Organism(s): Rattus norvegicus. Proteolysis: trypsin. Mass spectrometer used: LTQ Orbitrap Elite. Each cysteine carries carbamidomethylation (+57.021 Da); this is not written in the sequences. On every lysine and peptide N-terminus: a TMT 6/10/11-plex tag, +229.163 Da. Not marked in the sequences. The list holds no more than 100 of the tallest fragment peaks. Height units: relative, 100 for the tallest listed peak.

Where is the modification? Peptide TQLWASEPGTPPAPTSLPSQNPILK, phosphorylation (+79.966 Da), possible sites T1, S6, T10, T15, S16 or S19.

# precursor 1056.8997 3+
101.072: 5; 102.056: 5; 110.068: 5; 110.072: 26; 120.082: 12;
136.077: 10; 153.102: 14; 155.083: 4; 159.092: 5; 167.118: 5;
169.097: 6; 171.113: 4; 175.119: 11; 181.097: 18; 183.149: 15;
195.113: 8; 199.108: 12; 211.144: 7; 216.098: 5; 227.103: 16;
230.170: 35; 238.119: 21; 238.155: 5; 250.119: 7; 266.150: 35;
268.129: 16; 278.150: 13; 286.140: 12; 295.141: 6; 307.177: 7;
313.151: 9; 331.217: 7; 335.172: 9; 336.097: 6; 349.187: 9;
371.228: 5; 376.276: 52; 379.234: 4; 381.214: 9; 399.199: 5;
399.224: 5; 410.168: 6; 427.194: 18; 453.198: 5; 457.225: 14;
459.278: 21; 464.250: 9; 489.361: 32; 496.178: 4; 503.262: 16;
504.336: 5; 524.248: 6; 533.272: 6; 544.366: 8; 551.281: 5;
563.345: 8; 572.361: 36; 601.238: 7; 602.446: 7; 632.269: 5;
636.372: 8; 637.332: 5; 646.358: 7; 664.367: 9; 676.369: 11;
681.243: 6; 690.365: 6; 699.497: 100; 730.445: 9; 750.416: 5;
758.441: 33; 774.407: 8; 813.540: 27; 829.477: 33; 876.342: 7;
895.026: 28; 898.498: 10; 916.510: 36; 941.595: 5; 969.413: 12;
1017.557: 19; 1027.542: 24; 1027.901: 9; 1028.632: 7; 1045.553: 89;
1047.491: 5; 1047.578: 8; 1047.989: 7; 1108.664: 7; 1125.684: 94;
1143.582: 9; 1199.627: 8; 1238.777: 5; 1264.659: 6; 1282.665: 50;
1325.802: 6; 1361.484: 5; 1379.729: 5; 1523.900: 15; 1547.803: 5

The modification is on T10: TQLWASEPGT[Phospho]PPAPTSLPSQNPILK. There is a fit between b6 at 916.510, b7 at 1045.553 and b9 at 1199.627 and T10, and none between b6 at 916.510, b7 at 1045.553 and b9 at 1199.627 and S6. There is a fit between y15^2+ at 895.026 and y12 at 1523.900 and T10, and none between y15^2+ at 895.026 and y12 at 1523.900 and T15. When tested against y15^2+ at 895.026, y10 at 1325.802 and y12 at 1523.900, the placement at T10 holds and the placement at S16 does not.

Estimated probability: 99%
Fragment assignments: y4 (699.50) | y8 (1125.68) | b7 (1045.55) | y1 (376.28) | b10-98 (1282.67) | b6 (916.51) | b3 (572.36) | cleaved tag (230.17) | int. PPA (266.15) | b5 (829.48) | b4 (758.44) | y2 (489.36) | y15^2+ (895.03) | y5 (813.54) | b7-18 (1027.54) | b2 (459.28) | a7 (1017.56) | int. PT-18 (181.10) | int. PSQN (427.19) | int. PTS-18 (268.13) | int. EP (227.10) | y12 (1523.90) | int. LP-28 (183.15) | int. PT (199.11) | int. PTS (286.14) | b6-18 (898.50) | int. PSQ (313.15) | a4 (730.45) | int. PPAPT (464.25) | b9 (1199.63) | a3 (544.37) | int. PP (195.11) | y8^2+ (563.35) | int. LP (211.14) | y8-17 (1108.66) | b1 (331.22) | y7 (1028.63) | int. PGT[Phospho]PPA (601.24) | y3 (602.45) | int. PA (169.10) | int. PSQ-18 (295.14) | int. PGT[Phospho] (336.10) | y10 (1325.80) | int. PSQNP (524.25) | int. SQ (216.10) | int. PPAPTS (551.28) | y9 (1238.78) | b13-98 (1547.80) | immonium Q (101.07) | immonium E (102.06) | b11-98 (1379.73) | int. PSQNPI (637.33) | y6 (941.60) | int. PP-28 (167.12) | immonium W (159.09) | int. PTSL (399.22) | int. PT-28 (171.11) | int. PG (155.08)